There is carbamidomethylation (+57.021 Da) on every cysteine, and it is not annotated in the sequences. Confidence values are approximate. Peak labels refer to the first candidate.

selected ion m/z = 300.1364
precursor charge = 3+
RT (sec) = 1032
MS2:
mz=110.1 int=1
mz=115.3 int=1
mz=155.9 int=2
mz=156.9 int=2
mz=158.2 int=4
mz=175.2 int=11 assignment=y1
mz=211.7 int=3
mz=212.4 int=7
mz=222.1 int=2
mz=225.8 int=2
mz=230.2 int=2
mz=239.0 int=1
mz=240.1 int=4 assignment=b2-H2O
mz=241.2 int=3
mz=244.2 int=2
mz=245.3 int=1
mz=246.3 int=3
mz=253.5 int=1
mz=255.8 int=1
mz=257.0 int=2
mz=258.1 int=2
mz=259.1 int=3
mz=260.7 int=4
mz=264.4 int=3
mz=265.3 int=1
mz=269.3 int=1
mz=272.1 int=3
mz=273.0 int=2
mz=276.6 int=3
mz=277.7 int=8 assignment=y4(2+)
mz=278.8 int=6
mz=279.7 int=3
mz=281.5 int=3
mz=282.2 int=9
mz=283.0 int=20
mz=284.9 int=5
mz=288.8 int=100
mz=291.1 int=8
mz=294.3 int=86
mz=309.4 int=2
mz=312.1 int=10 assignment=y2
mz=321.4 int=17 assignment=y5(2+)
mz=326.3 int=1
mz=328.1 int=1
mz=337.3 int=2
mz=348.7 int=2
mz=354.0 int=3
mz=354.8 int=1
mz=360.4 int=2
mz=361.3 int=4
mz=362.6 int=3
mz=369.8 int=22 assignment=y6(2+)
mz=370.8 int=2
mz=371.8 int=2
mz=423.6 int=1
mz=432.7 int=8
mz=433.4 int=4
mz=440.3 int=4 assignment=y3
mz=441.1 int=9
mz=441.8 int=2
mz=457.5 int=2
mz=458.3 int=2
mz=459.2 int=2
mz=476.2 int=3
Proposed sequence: CPSNQHR
Est. probability: 99%
Formula: C34H55N15O12S | Error: -0.2 ppm | Intensity explained: 17% | Bond coverage: 6 of 6 | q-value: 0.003 | Stretches of unproven order: none

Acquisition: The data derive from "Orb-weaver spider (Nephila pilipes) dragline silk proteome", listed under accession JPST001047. The sample analysed here came from Nephila pilipes. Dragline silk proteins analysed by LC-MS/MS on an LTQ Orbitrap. Conditions of this sample: material: dragline silk. Proteins were subjected to digestion with trypsin. Instrument used: LTQ Orbitrap. MS2 resolution: low (0.5 m/z tolerance).